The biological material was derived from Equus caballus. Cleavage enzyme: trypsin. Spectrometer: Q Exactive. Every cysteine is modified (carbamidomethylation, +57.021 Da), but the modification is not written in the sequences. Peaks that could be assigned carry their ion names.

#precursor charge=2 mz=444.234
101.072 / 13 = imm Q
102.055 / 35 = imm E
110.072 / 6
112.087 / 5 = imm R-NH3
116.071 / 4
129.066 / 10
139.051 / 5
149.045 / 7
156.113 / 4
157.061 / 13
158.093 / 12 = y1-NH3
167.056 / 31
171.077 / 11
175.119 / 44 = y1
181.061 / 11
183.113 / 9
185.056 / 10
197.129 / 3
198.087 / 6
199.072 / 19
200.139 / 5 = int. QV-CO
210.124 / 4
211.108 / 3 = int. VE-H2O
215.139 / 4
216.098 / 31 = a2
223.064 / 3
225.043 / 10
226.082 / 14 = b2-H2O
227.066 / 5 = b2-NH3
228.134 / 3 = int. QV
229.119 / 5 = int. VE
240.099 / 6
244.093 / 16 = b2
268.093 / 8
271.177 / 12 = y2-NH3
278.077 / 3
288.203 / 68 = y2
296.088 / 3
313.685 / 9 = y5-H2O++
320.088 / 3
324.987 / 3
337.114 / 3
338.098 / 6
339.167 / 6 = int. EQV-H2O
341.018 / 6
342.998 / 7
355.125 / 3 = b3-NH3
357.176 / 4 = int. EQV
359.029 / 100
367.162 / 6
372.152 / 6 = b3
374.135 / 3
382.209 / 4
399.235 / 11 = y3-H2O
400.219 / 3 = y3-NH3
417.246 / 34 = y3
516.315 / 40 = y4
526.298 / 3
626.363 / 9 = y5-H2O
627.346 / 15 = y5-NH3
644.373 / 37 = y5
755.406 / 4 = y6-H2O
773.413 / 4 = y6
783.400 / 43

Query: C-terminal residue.
R (arginine).

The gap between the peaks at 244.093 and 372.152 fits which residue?
The two peaks differ by 128.059; this matches glutamine (Q), residue mass 128.059.

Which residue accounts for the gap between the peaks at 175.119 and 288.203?
Delta = 113.084; match: leucine or isoleucine (L/I) (residue mass 113.084).

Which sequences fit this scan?
NEQVEIR, probability 99%